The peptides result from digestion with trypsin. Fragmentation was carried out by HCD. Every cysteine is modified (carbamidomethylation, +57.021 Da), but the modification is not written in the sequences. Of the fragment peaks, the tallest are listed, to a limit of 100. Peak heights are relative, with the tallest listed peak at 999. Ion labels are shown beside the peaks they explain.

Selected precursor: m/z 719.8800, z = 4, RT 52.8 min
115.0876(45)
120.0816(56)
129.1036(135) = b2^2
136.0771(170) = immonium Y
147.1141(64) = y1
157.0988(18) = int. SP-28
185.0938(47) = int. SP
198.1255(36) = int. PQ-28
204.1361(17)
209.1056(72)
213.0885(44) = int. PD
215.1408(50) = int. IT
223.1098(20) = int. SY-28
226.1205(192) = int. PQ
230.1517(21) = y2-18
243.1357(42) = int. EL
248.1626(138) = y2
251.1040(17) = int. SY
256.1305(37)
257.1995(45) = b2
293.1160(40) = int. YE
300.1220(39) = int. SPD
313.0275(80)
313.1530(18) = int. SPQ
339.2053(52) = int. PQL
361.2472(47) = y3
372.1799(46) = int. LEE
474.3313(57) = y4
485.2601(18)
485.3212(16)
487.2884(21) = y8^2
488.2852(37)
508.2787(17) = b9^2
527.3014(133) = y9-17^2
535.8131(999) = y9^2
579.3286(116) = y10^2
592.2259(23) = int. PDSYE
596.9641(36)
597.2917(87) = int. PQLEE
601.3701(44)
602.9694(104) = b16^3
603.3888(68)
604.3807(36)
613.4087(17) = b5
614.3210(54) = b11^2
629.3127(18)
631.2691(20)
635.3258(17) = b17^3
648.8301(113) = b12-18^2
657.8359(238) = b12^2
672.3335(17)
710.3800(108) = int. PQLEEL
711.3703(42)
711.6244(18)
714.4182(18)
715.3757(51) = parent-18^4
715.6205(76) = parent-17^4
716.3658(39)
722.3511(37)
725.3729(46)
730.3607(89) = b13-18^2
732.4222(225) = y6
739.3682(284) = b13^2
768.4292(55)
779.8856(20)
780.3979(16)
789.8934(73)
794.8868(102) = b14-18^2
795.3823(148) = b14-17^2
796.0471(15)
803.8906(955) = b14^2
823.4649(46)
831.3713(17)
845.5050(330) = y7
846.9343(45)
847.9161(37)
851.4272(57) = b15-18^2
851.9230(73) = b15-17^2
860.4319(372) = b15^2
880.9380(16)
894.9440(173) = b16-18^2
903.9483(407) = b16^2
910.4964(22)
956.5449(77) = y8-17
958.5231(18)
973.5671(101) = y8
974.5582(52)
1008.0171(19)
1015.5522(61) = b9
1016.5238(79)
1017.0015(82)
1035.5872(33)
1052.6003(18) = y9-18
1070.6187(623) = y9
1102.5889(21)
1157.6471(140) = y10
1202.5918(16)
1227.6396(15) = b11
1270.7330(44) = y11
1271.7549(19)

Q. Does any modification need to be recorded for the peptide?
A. No, none to report.

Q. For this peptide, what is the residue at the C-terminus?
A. Lysine (K)

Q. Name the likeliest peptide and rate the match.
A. KKEVKEEGSPDSYELSPQLEELITK
Chance of being right: 0.99

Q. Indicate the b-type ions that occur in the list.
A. b2, b5, b9, b11, b12, b13, b14, b15, b16 and b17.